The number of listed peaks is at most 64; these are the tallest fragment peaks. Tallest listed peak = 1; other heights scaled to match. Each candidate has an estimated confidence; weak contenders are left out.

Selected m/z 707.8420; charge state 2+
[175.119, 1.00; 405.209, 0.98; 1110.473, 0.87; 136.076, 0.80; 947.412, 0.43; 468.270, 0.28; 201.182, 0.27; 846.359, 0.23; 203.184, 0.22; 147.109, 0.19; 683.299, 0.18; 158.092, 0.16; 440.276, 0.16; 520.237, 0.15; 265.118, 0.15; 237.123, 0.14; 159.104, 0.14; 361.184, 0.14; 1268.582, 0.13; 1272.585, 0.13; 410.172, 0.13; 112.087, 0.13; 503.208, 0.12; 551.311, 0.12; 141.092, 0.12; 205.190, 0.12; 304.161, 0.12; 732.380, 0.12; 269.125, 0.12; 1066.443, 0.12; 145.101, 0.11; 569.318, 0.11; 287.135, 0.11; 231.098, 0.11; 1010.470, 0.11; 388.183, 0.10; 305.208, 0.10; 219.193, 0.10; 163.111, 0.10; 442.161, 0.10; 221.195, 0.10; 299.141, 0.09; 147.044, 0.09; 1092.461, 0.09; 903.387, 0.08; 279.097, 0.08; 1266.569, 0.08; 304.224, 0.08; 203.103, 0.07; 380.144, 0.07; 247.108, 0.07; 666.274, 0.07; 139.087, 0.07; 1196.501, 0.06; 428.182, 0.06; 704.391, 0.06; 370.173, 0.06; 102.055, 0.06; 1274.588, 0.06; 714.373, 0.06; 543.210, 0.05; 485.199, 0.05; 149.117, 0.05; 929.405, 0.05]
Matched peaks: [(102.06, "imm(E)"), (112.09, "imm(R-NH3)"), (136.08, "imm(Y)"), (158.09, "y1-NH3+"), (175.12, "y1+"), (203.10, "int TE-CO"), (231.10, "int TE"), (237.12, "int TY-CO"), (247.11, "int TY-H2O"), (265.12, "int TY"), (279.10, "int YD"), (287.14, "y2-NH3+"), (304.16, "y2+"), (380.14, "int YDT"), (388.18, "y3-NH3+"), (405.21, "y3+"), (410.17, "int TYY-H2O"), (428.18, "int TYY"), (440.28, "a1+"), (442.16, "int YYD"), (468.27, "b1+"), (503.21, "y4-NH3+"), (520.24, "y4+"), (543.21, "int TYYD"), (551.31, "b2-H2O+"), (569.32, "b2+"), (666.27, "y5-NH3+"), (683.30, "y5+"), (704.39, "a3+"), (714.37, "b3-H2O+"), (732.38, "b3+"), (846.36, "y6+"), (929.41, "y7-H2O+"), (947.41, "y7+"), (1010.47, "b5+")]
Best hit: (+304.21)-YTYYDTER [0.99]
Monoisotopic mass: 1413.6719 Da; Explained intensity: 63%; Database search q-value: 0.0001; Measured neutral mass: 1413.669 Da; Stretches of unproven order: none

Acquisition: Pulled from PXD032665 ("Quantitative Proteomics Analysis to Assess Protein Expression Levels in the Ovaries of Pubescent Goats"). The sample originates from Capra hircus. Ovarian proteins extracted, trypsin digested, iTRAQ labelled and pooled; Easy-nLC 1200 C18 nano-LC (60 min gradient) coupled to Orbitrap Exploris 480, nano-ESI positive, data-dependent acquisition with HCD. Recorded for this sample: strain: Anhui white goat; material: ovary; itraq mix: prepubertal and pubertal ovaries. The peptides result from digestion with trypsin.